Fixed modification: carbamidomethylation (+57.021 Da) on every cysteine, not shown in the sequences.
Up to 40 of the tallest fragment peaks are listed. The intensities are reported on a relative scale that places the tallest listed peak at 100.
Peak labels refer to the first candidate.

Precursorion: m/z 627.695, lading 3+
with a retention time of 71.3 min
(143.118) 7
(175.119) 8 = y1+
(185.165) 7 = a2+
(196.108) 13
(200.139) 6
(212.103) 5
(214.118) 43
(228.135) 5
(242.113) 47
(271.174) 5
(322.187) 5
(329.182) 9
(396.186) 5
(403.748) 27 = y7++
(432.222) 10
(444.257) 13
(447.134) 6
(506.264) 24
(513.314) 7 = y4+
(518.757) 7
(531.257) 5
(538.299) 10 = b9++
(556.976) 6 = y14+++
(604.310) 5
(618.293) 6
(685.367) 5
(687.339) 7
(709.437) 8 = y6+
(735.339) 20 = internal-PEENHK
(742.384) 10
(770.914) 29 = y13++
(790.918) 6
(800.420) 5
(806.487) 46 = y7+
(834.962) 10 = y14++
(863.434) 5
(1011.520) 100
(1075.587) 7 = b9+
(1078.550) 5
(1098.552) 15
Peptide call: LVKPEENHKPPVPLQR
Probability: 0.90
PTMs: none
Theoretical neutral mass: 1880.0632 Da
Backbone bonds with an ion: 6 of 15
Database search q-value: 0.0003
Observed mass: 1880.063 Da

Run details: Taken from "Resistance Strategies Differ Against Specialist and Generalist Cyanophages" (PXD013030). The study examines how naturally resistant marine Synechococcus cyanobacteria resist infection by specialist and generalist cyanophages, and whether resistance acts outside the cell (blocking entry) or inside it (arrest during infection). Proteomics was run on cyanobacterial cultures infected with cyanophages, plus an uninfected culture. Sample conditions: organism: Synechococcus; treatment: uninfected. The peptides come from proteins digested with trypsin. Acquired on Q Exactive with HCD.